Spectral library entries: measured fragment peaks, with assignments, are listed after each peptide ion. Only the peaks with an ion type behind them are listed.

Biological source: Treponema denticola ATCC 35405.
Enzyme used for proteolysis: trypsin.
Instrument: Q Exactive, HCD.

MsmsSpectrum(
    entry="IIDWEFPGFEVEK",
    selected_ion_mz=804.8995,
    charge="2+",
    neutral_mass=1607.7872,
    ions={120.081: (52, "imm(F)"), 129.102: (27, "y1-H2O+"), 130.086: (10, "y1-NH3+"), 147.113: (19, "y1+"), 159.092: (49, "imm(W)"), 199.181: (100, "a2+"), 227.175: (28, "b2+"), 258.145: (13, "y2-H2O+"), 276.155: (9, "y2+"), 302.150: (29, "FPG internal"), 316.129: (15, "GFE-H2O internal"), 334.140: (9, "GFE internal"), 342.204: (28, "b3+"), 375.225: (14, "y3+"), 376.187: (7, "FEV internal"), 415.197: (5, "IDW internal"), 486.262: (5, "y4-H2O+"), 504.268: (12, "y4+"), 530.262: (26, "PGFEV internal"), 544.239: (7, "IDWE internal"), 651.337: (8, "y5+"), 659.304: (16, "PGFEVE internal"), 708.358: (9, "y6+"), 787.397: (7, "y7-H2O+"), 952.478: (23, "y8+"), 1081.520: (6, "y9+")}
)
Confidence: 0.99

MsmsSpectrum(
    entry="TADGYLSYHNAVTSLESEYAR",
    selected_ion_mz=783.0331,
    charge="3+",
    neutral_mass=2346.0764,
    ions={136.076: (61, "imm(Y)"), 145.097: (100, "a2+"), 155.082: (5, "b2-H2O+"), 158.092: (9, "y1-NH3+"), 173.092: (47, "b2+"), 173.129: (10, "LS-CO internal"), 175.119: (40, "y1+"), 183.113: (6, "LS-H2O internal"), 193.097: (5, "GY-CO internal"), 201.123: (12, "LS internal"), 217.082: (4, "ES internal"), 221.092: (5, "GY internal"), 246.156: (5, "y2+"), 252.110: (11, "HN internal"), 288.119: (11, "b3+"), 301.129: (8, "YH internal"), 323.145: (6, "HNA internal"), 327.130: (4, "b4-H2O+"), 336.119: (12, "DGY internal"), 345.139: (5, "b4+"), 370.151: (6, "SYH-H2O internal"), 388.161: (7, "SYH internal"), 392.193: (7, "y3-NH3+"), 409.221: (18, "y3+"), 415.173: (5, "YHN internal"), 422.214: (4, "HNAV internal"), 502.203: (6, "SYHN internal"), 538.266: (6, "y4+"), 625.295: (39, "y5+"), 736.326: (6, "y6-H2O+"), 738.859: (5, "y13++"), 754.337: (33, "y6+"), 867.422: (16, "y7+"), 954.453: (26, "y8+"), 1037.491: (4, "y9-H2O+"), 1055.502: (53, "y9+"), 1154.571: (19, "y10+"), 1193.523: (5, "b11+"), 1225.609: (21, "y11+"), 1322.631: (6, "y12-NH3+"), 1339.650: (29, "y12+"), 1476.708: (12, "y13+"), 1726.807: (4, "y15+")}
)
Confidence: 0.99

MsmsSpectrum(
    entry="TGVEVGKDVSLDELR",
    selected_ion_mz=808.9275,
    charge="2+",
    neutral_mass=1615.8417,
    ions={129.102: (59, "GV-CO internal"), 131.081: (4, "a2+"), 157.097: (12, "GV internal"), 158.093: (5, "y1-NH3+"), 159.077: (31, "b2+"), 173.129: (5, "SL-CO internal"), 175.119: (31, "y1+"), 183.113: (14, "SL-H2O internal"), 186.123: (16, "GK internal"), 201.124: (21, "SL internal"), 211.108: (7, "VE-H2O internal"), 229.118: (28, "VE internal"), 230.151: (5, "a3+"), 240.135: (10, "b3-H2O+"), 258.145: (52, "b3+"), 271.177: (5, "y2-NH3+"), 286.141: (13, "GVE internal"), 288.203: (37, "y2+"), 359.193: (12, "a4+"), 369.178: (15, "b4-H2O+"), 387.188: (49, "b4+"), 400.219: (9, "y3-NH3+"), 417.246: (35, "y3+"), 458.261: (5, "a5+"), 486.256: (4, "b5+"), 532.276: (8, "y4+"), 537.794: (5, "y9++"), 566.307: (8, "y10++"), 615.838: (6, "y11++"), 645.357: (6, "y5+"), 671.358: (9, "y12-H2O++"), 680.363: (6, "y12++"), 715.366: (5, "y6-NH3+"), 732.389: (31, "y6+"), 786.396: (5, "b8+"), 813.453: (4, "y7-H2O+"), 831.459: (47, "y7+"), 946.484: (57, "y8+"), 1074.572: (32, "y9+"), 1131.601: (100, "y10+"), 1200.608: (4, "b12+"), 1230.672: (40, "y11+"), 1341.704: (4, "y12-H2O+"), 1359.713: (19, "y12+")}
)
Confidence: 0.99

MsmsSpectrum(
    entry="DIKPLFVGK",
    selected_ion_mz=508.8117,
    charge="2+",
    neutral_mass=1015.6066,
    ions={120.081: (17, "imm(F)"), 129.102: (100, "y1-H2O+"), 130.086: (9, "y1-NH3+"), 147.113: (11, "y1+"), 186.124: (5, "y2-H2O+"), 187.108: (2, "y2-NH3+"), 201.124: (35, "a2+"), 204.135: (20, "y2+"), 303.203: (12, "y3+"), 330.708: (2, "y6++"), 339.204: (1, "b3-H2O+"), 339.241: (1, "IKP internal"), 358.213: (31, "PLF internal"), 394.758: (1, "y7++"), 450.271: (11, "y4+"), 457.282: (7, "PLFV internal"), 486.310: (6, "KPLF internal"), 514.305: (1, "PLFVG internal"), 563.355: (3, "y5+"), 660.409: (28, "y6+"), 714.420: (1, "b6+"), 788.505: (5, "y7+")}
)
Confidence: 0.99